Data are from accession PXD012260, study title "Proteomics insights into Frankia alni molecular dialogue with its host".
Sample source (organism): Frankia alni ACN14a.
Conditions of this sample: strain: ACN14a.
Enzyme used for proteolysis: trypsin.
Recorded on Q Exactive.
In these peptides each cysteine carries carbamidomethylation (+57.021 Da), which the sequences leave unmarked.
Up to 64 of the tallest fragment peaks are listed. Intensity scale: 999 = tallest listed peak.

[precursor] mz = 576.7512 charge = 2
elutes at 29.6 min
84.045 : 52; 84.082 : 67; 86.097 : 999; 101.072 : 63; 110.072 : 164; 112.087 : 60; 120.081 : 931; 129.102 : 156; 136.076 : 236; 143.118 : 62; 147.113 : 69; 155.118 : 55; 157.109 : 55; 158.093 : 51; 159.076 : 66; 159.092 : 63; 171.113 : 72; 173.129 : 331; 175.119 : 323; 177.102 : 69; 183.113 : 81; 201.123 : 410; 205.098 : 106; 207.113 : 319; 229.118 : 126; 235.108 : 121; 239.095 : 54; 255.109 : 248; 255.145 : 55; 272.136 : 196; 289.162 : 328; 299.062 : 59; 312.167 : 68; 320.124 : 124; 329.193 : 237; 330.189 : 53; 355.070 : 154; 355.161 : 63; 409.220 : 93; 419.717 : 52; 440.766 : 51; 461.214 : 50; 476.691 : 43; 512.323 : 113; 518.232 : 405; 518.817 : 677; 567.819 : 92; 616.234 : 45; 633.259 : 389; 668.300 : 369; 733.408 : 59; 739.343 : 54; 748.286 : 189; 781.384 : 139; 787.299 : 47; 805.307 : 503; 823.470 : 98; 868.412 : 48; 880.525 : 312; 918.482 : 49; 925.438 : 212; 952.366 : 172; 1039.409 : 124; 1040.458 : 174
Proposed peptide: LSFGDN(+0.98)GGDNR (confidence 99%)
Formula: C46H69N15O20
Theoretical neutral mass: 1151.4843 Da
Mass error: +3.0 ppm
Protein: Epimerase/dehydratase (FRAAL6256, Q0RCE6)
Species: Frankia alni
Precursor neutral mass: 1151.488 Da
Residues whose order the peaks leave open: G8-D9
Fragment ions: 86.097 = imm(L/I), 112.087 = imm(R-NH3), 120.081 = imm(F), 157.109 = y_1-H2O, 158.093 = y_1-NH3, 173.129 = a_2, 175.119 = y_1, 177.102 = internal-FG-CO, 183.113 = b_2-H2O, 201.123 = b_2, 205.098 = internal-FG, 207.113 = internal-SF-CO, 235.108 = internal-SF, 272.136 = y_2-NH3, 289.162 = y_2, 320.124 = internal-FGD, 461.214 = y_4, 476.691 = y_9++, 518.232 = y_5, 616.234 = y_6-NH3, 633.259 = y_6, 748.286 = y_7, 787.299 = y_8-H2O, 805.307 = y_8, 1039.409 = y_10